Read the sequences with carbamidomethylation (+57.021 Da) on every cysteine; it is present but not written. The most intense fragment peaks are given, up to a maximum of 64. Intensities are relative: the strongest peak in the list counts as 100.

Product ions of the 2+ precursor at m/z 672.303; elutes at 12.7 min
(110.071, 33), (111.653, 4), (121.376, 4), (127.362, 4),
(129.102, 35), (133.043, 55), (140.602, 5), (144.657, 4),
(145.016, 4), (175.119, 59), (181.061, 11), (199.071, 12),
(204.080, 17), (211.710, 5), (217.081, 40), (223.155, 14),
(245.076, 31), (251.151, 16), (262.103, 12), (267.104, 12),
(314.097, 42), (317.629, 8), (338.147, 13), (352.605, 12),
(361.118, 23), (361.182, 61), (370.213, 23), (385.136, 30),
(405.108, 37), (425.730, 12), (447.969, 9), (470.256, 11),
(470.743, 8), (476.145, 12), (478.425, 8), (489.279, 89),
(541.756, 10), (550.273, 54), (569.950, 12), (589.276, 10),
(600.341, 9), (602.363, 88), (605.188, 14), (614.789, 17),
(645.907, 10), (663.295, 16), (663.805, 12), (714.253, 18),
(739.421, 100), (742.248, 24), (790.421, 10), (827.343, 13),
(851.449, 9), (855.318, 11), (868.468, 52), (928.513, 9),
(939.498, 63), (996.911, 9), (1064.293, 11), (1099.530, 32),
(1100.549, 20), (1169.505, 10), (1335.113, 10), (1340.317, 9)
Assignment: DECAEHLKGER (0.99)
PTMs: only the fixed ones | Molecular formula: C53H86N18O21S | Calculated mass: 1342.5936 Da | Intensity explained: 73% | Backbone bonds with an ion: 9 of 10 | Precursor neutral mass: 1342.591 Da
Matched peaks: 175.119 y1; 361.182 y3; 489.279 y4; 602.363 y5; 739.421 y6; 370.213 y6++; 868.468 y7; 939.498 y8; 470.256 y8++; 1099.530 y9; 550.273 y9++; 614.789 y10++; 245.076 b2; 405.108 b3; 476.145 b4; 605.188 b5; 742.248 b6; 855.318 b7; 1169.505 b10; 851.449 y7-NH3; 425.730 y7-H2O++; 541.756 y9-NH3++; 217.081 a2; 714.253 a6; 663.295 precursor-H2O++; 223.155 int HL-CO; 251.151 int HL; 338.147 int AEH; 361.118 int ECA; 110.071 imm(H); 133.043 imm(C(cam))

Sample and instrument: Conditions of this sample: run type: standard. Fragmentation was carried out by HCD. No biological sample was used; the peptides were synthesised.